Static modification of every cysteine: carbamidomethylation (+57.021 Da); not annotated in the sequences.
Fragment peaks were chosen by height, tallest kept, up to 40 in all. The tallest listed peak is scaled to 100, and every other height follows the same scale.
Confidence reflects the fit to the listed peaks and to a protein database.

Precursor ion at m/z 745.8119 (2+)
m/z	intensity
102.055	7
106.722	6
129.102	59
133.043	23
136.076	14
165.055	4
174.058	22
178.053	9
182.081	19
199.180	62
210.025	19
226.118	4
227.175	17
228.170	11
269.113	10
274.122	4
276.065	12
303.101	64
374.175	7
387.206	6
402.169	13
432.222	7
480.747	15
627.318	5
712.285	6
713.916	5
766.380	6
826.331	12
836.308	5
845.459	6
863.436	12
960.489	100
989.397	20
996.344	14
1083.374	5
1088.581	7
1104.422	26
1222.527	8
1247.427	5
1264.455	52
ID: LLCDYNRDGDSY
ID confidence: very strong, 99%
Competing matches: none
PTMs: only the fixed ones; Calculated mass: 1489.6144 Da; Intensity explained: 39%; Precursor neutral mass: 1489.609 Da; Stretches of unproven order: R7-D10
Fragment matches:
a_2: 199.18
y_10: 1264.46
y_9: 1104.42
Imm-C(cam): 133.04
y_8: 989.40
y_1: 182.08
b_2: 227.18
Imm-Y: 136.08
y_7: 826.33
y_2: 269.11
y_6: 712.29
b_3: 387.21
y_10-NH3: 1247.43

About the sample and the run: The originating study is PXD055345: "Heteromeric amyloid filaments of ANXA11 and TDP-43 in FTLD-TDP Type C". Sample origin: Homo sapiens. Recorded for this sample: material: prefrontal cortex, sarkosyl-insoluble filament extract; clinical group: FTLD-TDP type C; extract: sarkosyl-insoluble, chymotrypsin digest; fraction: 2. Proteolysis was carried out with chymotrypsin. Instrument: Q Exactive Plus (fragmentation by HCD).